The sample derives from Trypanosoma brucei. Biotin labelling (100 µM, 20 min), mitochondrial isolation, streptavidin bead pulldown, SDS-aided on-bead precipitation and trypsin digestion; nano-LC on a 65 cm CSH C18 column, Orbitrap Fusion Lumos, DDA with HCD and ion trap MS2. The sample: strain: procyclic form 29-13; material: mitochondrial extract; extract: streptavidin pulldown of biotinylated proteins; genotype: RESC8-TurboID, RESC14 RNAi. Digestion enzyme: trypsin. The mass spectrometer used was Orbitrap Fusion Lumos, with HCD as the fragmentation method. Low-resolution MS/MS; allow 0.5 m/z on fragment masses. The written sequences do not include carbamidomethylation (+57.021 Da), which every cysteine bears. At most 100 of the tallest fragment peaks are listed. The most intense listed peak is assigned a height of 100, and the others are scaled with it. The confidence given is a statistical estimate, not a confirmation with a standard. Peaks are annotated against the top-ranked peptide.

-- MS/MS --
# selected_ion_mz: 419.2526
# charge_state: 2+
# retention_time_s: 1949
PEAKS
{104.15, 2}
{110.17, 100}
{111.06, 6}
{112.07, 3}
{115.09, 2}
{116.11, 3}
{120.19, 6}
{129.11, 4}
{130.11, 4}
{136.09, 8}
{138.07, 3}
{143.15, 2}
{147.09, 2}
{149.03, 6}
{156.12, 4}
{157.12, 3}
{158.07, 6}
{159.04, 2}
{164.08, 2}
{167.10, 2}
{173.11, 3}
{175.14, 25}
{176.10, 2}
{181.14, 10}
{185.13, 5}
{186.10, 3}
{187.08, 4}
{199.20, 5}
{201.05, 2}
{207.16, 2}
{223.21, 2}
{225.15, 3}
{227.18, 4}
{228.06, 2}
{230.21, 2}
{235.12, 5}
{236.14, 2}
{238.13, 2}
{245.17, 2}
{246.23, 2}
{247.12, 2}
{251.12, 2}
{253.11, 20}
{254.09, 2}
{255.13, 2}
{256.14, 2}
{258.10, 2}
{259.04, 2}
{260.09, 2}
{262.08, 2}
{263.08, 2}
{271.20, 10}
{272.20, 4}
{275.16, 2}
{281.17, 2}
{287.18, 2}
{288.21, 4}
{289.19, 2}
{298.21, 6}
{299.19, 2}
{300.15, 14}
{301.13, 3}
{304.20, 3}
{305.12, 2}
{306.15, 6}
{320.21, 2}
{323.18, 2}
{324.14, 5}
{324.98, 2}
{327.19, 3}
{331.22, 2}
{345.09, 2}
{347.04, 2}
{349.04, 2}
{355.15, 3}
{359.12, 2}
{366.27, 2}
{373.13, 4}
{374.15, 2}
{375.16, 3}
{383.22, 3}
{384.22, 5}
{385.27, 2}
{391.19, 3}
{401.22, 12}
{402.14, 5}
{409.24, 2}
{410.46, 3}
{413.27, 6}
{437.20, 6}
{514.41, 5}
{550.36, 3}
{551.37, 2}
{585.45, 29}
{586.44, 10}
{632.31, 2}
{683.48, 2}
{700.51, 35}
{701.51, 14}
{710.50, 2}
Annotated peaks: 175.14 is y1+ +R, 288.21 is y2+ +I, 401.22 is y3+ +L, 514.41 is y4+ +L, 585.45 is y5+ +A, 700.51 is y6+ +D, 253.11 is b2+ +HD, 324.14 is b3+ +A, 437.20 is b4+ +L, 550.36 is b5+ +L, 158.07 is y1-NH3+, 271.20 is y2-NH3+, 235.12 is b2-H2O+, 306.15 is b3-H2O+, 225.15 is a2+, 586.44 is y5+ isotope, 701.51 is y6+ isotope
Hits:
* HDALLIR (confidence 99%)
Calculated monoisotopic mass: 836.4868 Da
Error: +4.5 ppm
Cleavages seen: 6 of 6
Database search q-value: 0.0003
Observed mass: 836.491 Da